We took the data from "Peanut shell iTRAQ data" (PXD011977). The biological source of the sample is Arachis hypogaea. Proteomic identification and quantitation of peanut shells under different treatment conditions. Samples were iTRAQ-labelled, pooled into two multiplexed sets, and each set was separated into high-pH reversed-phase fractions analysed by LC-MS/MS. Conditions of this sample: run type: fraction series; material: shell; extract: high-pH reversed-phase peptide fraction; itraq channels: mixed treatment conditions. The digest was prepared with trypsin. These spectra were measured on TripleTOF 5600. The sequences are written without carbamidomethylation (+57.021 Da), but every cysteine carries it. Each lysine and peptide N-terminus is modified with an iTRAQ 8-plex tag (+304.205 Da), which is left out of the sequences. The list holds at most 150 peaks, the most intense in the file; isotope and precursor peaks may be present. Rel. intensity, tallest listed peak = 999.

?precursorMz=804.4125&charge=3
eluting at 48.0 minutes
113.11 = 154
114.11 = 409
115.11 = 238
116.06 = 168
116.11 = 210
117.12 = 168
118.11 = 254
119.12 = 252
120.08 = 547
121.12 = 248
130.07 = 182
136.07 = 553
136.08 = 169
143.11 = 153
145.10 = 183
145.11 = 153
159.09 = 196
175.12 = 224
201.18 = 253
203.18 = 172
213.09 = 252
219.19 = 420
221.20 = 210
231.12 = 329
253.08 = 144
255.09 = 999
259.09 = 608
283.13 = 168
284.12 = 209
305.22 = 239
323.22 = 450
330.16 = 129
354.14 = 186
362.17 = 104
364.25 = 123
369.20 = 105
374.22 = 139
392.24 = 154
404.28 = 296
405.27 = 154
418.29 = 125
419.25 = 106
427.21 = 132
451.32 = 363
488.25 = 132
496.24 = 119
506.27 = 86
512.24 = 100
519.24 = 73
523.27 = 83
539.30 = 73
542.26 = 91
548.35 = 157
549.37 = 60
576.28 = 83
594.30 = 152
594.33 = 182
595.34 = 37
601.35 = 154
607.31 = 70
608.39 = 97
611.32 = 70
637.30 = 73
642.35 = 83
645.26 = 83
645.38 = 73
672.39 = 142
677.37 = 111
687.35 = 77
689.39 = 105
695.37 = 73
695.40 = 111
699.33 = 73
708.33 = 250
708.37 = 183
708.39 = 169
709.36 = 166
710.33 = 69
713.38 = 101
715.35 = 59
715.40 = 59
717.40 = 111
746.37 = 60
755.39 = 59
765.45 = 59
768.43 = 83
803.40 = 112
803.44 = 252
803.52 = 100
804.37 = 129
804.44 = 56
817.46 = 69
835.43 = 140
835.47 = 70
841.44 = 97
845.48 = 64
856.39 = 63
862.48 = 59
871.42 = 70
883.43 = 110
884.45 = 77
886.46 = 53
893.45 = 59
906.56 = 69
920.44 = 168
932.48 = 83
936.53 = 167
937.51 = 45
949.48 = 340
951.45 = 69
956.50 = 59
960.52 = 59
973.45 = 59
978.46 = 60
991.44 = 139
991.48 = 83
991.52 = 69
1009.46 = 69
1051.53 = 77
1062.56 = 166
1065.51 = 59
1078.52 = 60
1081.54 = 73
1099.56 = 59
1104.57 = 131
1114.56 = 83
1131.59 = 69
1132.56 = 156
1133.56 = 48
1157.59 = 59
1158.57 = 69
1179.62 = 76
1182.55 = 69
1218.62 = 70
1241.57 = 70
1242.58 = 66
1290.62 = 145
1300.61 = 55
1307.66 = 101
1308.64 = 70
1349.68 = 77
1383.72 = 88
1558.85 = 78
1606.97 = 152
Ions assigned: 113.11 reporter ion | 114.11 reporter ion | 115.11 reporter ion | 116.11 reporter ion | 117.12 reporter ion | 118.11 reporter ion | 119.12 reporter ion | 121.12 reporter ion | 136.07 imm(Y) | 175.12 y1 | 364.25 a1 | 374.22 y3 | 392.24 b1 | 523.27 y9-17^2 | 594.33 b3 | 601.35 y5 | 672.39 y6 | 708.37 b4 | 835.43 y7 | 920.44 b6 | 949.48 y8 | 991.48 b7 | 1062.56 y9 | 1104.57 b8 | 1218.62 b9 | 1290.62 y11-17 | 1307.66 y11 | 1349.68 b10
ID: SMANPDAINMINYALNQAR
Estimated confidence: very high
Mass error: +4.8 ppm | Intensity explained: 26% | Taxon: Arachis hypogaea | Residues whose order the peaks leave open: M2-A3, P5-D6, L15-N16, Q17-A18